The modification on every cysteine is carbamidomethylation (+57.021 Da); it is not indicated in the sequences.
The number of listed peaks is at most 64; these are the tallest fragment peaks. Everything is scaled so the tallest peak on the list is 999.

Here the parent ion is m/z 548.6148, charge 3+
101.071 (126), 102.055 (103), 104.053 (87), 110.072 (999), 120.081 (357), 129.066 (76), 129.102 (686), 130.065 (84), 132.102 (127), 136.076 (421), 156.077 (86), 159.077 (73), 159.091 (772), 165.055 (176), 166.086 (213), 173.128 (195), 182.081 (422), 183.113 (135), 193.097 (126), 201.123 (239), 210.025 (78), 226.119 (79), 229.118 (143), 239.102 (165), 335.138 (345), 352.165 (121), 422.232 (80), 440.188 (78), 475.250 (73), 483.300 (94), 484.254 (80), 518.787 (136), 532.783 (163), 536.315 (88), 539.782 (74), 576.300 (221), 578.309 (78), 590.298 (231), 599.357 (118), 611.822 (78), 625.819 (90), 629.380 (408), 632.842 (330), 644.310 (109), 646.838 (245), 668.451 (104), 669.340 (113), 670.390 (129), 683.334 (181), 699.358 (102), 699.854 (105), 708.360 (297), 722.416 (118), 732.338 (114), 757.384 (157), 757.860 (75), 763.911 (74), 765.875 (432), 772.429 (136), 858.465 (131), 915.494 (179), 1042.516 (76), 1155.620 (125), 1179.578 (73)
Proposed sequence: IDKARVETQNHWF
Posterior probability: 0.99
Runners-up: nothing close
PTMs: none | Formula: C74H110N22O21 | Cleavages seen: 6 of 12 | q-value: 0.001 | Measured neutral mass: 1642.823 Da | Order taken from the database: A4-N10
Peak labels: y1+ (166.086) | y2+ (352.165) | y10++ (644.310) | y11++ (708.360) | y12++ (765.875) | b2+ (229.118) | b10+ (1155.620) | b10++ (578.309) | b11++ (646.838) | y11-H2O++ (699.358) | y11-NH3++ (699.854) | a2+ (201.123) | immonium Q (101.071) | immonium E (102.055) | immonium H (110.072) | immonium F (120.081) | immonium W (159.091)

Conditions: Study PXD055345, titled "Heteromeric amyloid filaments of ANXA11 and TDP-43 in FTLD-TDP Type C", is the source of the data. Species of origin: Homo sapiens. Recorded for this sample: material: prefrontal cortex, sarkosyl-insoluble filament extract; clinical group: FTLD-TDP type C; extract: sarkosyl-insoluble, chymotrypsin digest; fraction: 4. The peptides come from proteins digested with chymotrypsin. How were the spectra acquired? On Q Exactive Plus, using HCD.